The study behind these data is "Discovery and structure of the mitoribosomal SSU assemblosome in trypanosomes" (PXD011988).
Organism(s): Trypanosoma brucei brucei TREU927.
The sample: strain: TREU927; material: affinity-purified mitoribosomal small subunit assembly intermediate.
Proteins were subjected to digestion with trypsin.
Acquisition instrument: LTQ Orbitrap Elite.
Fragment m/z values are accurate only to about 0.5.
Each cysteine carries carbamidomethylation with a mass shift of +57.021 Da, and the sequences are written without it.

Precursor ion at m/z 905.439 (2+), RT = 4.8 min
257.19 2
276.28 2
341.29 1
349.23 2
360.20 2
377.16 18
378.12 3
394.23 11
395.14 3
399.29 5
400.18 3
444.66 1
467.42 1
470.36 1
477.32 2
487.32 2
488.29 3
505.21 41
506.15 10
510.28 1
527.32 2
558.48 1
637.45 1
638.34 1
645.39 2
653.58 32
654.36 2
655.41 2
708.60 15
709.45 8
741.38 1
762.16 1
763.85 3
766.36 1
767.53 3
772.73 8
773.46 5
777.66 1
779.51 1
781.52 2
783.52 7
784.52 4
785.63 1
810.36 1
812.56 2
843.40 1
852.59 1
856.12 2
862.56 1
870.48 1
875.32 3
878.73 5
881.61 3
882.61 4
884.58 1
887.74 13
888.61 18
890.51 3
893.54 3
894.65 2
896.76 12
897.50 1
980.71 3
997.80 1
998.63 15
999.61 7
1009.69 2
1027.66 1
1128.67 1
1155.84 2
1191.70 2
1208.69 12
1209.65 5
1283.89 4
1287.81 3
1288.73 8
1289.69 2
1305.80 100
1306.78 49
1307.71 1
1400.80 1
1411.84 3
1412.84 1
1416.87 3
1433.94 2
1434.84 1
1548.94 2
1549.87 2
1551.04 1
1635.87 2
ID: [Gln->pyro-Glu]-QHQQPPLSQQQQHSR - 99%
Modifications: cyclisation to pyroglutamate on the N-terminus; Molecular formula: C75H116N28O25; Explained intensity: 71%; Cleavages seen: 10 of 14; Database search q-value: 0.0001; Organism: Trypanosoma brucei; Observed mass: 1808.863 Da; Stretches of unproven order: Q1-Q3, P6-L7, S8-Q9
Fragment annotation: 399.29 = y3 | 527.32 = y4 | 655.41 = y5 | 783.52 = y6 | 998.63 = y8 | 1208.69 = y10 | 1305.80 = y11 | 653.58 = y11 2+ | 1433.94 = y12 | 377.16 = b3 | 505.21 = b4 | 1283.89 = b11 | 1411.84 = b12 | 1548.94 = b13 | 1635.87 = b14 | 893.54 = y7-H2O | 980.71 = y8-H2O | 1191.70 = y10-NH3 | 1287.81 = y11-H2O | 1288.73 = y11-NH3 | 1416.87 = y12-NH3 | 708.60 = y12-H2O 2+ | 488.29 = b4-NH3 | 881.61 = b8-H2O | 882.61 = b8-NH3 | 896.76 = precursor-H2O 2+ | 378.12 = b3 13C | 506.15 = b4 13C | 894.65 = y7-H2O 13C | 1209.65 = y10 13C | 1289.69 = y11-NH3 13C | 1306.78 = y11 13C | 1412.84 = b12 13C | 1434.84 = y12 13C | 1549.87 = b13 13C